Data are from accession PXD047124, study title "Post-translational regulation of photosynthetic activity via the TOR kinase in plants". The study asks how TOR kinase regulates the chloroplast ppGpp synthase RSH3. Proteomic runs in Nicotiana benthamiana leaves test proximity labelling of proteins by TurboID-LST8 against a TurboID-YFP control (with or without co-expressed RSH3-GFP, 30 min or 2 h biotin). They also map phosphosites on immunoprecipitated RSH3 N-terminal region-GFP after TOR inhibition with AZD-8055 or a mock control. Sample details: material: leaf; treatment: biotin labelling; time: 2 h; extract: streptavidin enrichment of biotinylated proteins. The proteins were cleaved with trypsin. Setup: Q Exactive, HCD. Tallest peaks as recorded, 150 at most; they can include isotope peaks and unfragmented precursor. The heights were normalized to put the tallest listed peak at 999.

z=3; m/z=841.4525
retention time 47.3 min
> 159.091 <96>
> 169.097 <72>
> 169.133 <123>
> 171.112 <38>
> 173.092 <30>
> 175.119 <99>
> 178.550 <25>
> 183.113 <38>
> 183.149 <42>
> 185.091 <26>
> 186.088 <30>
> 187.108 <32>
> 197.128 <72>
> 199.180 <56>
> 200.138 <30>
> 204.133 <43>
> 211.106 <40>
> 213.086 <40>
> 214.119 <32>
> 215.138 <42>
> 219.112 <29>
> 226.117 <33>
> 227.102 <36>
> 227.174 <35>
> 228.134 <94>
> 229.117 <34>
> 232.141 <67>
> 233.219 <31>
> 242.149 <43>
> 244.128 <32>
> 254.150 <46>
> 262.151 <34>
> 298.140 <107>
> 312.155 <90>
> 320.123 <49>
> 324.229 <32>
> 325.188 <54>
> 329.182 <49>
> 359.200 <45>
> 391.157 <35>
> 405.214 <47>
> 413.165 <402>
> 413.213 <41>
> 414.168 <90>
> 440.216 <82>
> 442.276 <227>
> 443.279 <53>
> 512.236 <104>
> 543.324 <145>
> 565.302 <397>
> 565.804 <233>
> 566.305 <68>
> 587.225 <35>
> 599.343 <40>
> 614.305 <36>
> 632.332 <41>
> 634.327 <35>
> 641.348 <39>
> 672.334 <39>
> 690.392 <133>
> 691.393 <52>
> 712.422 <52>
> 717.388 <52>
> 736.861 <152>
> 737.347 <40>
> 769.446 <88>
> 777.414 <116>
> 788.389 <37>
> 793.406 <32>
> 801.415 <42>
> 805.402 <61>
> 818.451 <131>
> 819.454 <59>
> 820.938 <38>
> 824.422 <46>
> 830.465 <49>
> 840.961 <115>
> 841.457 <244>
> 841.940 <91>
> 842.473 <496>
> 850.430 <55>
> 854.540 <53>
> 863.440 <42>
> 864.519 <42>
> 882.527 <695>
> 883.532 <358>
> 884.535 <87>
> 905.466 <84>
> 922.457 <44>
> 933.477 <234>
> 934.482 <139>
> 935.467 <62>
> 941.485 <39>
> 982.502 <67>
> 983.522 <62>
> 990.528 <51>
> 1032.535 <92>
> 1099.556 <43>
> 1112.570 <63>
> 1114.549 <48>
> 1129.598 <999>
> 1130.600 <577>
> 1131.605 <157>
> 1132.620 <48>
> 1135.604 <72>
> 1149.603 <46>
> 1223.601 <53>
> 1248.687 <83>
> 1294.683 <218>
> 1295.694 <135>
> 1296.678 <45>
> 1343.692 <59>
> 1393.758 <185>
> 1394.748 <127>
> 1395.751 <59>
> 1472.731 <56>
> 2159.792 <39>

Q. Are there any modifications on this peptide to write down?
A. No modifications to list.

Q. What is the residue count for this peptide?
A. 23 residues long.

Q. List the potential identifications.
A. KLLDELGIPAEDVPVDQFTPLGR 99%

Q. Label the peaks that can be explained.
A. internal-PA = 169.10; b3-H2O(2+) = 169.13; internal-LG = 171.11; y1 = 175.12; internal-VP = 197.13; internal-LL-CO = 199.18; internal-LL = 227.17; internal-LD = 229.12; y2 = 232.14; internal-PAE = 298.14; internal-DVP = 312.16; internal-PAED = 413.17; internal-PAED 13C = 414.17; internal-PVDQ = 440.22; y4 = 442.28; y4 13C = 443.28; internal-PAEDV = 512.24; y5 = 543.32; y10(2+) = 565.30; y10(2+) 13C = 565.80; y10(2+) 13C2 = 566.31; b5 = 599.34; y6 = 690.39; y6 13C = 691.39; b6 = 712.42; b7 = 769.45; y7 = 818.45; y7 13C = 819.45; parent(3+) = 841.46; b8-H2O = 864.52; b8 = 882.53; b8 13C = 883.53; b8 13C2 = 884.54; y8 = 933.48; y8 13C = 934.48; y10-NH3 = 1112.57; y10 = 1129.60; y10 13C = 1130.60; y10 13C2 = 1131.61; b12 = 1294.68; b12 13C = 1295.69; y12 = 1343.69; b13 = 1393.76; y13 = 1472.73